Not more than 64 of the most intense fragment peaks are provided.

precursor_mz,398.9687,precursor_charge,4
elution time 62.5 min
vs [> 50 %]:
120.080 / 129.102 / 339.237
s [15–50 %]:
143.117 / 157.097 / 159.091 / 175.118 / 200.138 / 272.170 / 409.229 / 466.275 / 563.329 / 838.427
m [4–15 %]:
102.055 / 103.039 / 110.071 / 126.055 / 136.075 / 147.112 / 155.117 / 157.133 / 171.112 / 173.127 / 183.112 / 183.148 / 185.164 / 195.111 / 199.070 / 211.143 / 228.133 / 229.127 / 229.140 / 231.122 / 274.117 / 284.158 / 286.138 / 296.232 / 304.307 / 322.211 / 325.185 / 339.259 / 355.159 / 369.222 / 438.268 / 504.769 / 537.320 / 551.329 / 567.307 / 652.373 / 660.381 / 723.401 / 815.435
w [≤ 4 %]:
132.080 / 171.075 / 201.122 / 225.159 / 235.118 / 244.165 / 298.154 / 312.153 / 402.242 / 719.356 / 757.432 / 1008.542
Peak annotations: immonium E 102.055 | immonium H 110.071 | a2+ 129.102 | b2+ 157.097 | immonium W 159.091 | y1+ 175.118 | y2+ 272.170 | b3+ 286.138 | b4-H2O+ 355.159 | y3+ 409.229 | y8++ 504.769 | y4+ 537.320 | b6-H2O+ 567.307 | y5+ 723.401 | y6+ 838.427 | y8+ 1008.542
Best candidate: GVESIVAVDWKHPR
Posterior probability: 0.99
Mods: none | Error: -0.9 ppm | Explained intensity: 36% | Bonds covered: 9 of 13 | Protein match: Eukaryotic translation initiation factor 2D (EIF2D, P41214) | Measured neutral mass: 1591.846 Da | Residues the ladder does not order: G1-V2, S4-V6, A7-V8

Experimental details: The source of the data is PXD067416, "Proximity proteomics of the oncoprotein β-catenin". The biological material was derived from Homo sapiens. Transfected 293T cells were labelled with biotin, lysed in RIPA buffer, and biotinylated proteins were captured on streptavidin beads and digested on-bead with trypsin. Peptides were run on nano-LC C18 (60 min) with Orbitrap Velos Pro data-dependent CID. Experimental condition: strain: HEK293T; material: cells, streptavidin pull-down of biotinylated proteins; treatment: biotin; dose: 500 µM biotin; time: 3 h biotin labelling; medium: DMEM with 10% fetal bovine serum. Enzyme: trypsin. The instrument in this experiment was LTQ Orbitrap Velos; ions were fragmented by HCD.